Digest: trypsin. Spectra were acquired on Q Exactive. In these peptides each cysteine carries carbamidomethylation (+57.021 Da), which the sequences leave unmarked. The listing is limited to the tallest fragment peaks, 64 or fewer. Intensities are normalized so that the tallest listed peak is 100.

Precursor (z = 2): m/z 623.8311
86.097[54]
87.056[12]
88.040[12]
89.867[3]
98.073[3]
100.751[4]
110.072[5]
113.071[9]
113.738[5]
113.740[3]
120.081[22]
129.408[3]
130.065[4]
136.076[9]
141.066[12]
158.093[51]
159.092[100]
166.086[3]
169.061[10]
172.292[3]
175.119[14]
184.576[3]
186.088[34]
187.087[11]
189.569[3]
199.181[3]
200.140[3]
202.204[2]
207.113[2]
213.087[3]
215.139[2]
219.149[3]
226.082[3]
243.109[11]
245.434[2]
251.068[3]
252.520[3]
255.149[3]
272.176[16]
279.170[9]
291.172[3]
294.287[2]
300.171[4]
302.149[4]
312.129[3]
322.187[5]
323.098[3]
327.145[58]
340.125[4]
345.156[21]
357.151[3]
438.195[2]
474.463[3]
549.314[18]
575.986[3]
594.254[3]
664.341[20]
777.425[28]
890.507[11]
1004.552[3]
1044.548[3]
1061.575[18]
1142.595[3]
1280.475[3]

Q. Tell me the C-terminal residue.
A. Arginine, symbol R.

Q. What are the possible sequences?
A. NAGNLLDNLFR (prob. 0.99)

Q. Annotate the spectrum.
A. {"86.097": "L/I immonium", "158.093": "a2+", "186.088": "b2+", "777.425": "y6+", "120.081": "F immonium", "664.341": "y5+", "1061.575": "y9+", "549.314": "y4+", "175.119": "y1+", "88.040": "D immonium", "87.056": "a1+", "890.507": "y7+", "243.109": "b3+", "169.061": "b2-NH3+", "322.187": "y2+", "340.125": "b4-NH3+", "1004.552": "y8+", "357.151": "b4+", "226.082": "b3-NH3+", "1044.548": "y9-NH3+"}

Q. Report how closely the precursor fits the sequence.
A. A theoretical m/z of 623.8306 puts the error at +0.9 ppm.

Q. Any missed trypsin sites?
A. Zero missed sites.

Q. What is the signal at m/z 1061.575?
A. m/z 1061.575 corresponds to y9+, i.e. the last 9 residues (GNLLDNLFR), charge 1+.